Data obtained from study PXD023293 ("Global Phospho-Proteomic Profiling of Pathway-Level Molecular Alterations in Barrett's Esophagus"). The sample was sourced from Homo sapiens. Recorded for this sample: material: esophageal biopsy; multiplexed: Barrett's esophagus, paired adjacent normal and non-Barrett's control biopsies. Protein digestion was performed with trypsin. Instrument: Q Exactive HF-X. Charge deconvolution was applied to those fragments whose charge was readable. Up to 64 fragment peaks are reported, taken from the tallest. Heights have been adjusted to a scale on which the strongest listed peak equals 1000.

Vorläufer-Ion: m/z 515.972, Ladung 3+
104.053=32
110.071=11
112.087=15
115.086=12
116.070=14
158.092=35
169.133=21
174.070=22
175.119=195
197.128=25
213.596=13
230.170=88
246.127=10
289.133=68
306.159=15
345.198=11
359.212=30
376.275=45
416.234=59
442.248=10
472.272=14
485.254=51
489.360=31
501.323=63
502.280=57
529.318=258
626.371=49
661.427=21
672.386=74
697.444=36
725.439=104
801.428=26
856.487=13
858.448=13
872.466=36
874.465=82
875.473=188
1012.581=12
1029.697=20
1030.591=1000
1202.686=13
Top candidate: (tmt)-NQQTENLLK(tmt) (more likely than not, 75%); else (tmt)-DAELK(tmt)AERR (less likely, 5%); else anything else (less likely, 20%)
Observed mass: 1544.894 Da
Fragment annotation for the first candidate: 376.28: y(1) | 489.36: y(2) | 1202.69: y(8) | 472.27: b(2) | 529.32: y(7)-NH3++ | 230.17: tag ion